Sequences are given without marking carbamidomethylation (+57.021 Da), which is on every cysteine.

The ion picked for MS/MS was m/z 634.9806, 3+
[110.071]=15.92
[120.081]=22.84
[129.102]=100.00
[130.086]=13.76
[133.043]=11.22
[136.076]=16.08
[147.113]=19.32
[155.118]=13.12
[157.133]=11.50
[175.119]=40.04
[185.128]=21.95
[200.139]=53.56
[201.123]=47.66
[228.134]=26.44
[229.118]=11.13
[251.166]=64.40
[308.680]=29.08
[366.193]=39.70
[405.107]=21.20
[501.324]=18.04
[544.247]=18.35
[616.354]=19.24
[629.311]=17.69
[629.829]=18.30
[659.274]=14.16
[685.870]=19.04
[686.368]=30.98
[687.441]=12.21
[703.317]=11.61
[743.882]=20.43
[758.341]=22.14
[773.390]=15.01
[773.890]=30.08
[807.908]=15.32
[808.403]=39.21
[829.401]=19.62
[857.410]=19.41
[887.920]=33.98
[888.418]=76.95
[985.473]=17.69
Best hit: N(deam)LQGEN(deam)EGEDKGAIVTVK
ID confidence: 0.30
Next best: N(deam)LQ(deam)GENEGEDKGAIVTVK - 0.15; NLQ(deam)GEN(deam)EGEDKGAIVTVK - 0.10
The fragments leave the site open.
Annotated peaks, taking the likeliest candidate:
  129.102 y1-H2O
  130.086 y1-NH3
  147.113 y1
  201.123 a2
  229.118 b2
  629.311 precursor-NH3(3+)
  687.441 y7
  773.890 y15(2+)
  829.401 y16-NH3(2+)

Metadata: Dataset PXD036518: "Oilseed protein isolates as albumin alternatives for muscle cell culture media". Sample details: organism: Glycine max; material: soybean protein isolate; extract: alkaline extraction, acid precipitation, soluble at pH 7.2, ultrafiltration 3 kDa. The protein sample was treated with trypsin for digestion. Mass spectrometer Orbitrap Exploris 480, fragmentation HCD.